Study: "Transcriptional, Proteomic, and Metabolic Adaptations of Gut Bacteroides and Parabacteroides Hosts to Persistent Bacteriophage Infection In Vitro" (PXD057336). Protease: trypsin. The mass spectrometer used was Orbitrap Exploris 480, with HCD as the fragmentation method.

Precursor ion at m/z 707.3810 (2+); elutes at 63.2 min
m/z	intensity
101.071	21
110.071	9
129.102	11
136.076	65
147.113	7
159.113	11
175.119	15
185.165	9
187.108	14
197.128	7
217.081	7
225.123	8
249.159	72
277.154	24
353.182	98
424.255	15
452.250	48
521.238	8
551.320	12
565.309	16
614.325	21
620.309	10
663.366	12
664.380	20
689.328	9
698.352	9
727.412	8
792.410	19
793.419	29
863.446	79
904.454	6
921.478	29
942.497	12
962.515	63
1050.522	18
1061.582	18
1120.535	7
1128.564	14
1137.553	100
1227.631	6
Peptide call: [Gln->pyro-Glu]-QIQVVAEDATKTK
Match confidence: 99%
Formula: C61H104N16O22
Monoisotopic mass: 1412.7511 Da
Share of listed intensity explained: 43%
Bond coverage: 7 of 12
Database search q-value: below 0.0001
Ions assigned:
101.071	21	imm Q
110.071	9	n/a
129.102	11	y1-H2O
136.076	65	n/a
147.113	7	y1
159.113	11	n/a
175.119	15	n/a
185.165	9	n/a
187.108	14	n/a
197.128	7	a2
217.081	7	n/a
225.123	8	b2
249.159	72	n/a
277.154	24	n/a
353.182	98	b3
424.255	15	a4
452.250	48	b4
521.238	8	n/a
551.320	12	b5
565.309	16	n/a
614.325	21	n/a
620.309	10	n/a
663.366	12	y6
664.380	20	n/a
689.328	9	n/a
698.352	9	n/a
727.412	8	n/a
792.410	19	y7
793.419	29	n/a
863.446	79	y8
904.454	6	n/a
921.478	29	n/a
942.497	12	n/a
962.515	63	y9
1050.522	18	n/a
1061.582	18	y10
1120.535	7	n/a
1128.564	14	n/a
1137.553	100	n/a
1227.631	6	n/a
Probable co-eluting peptide: YLSEQEVNYLR (2+), giving y1 175.119, b2 277.154, y4 565.309, y5 664.380, y6 793.419, y7 921.478, y8 1050.522, y9 1137.553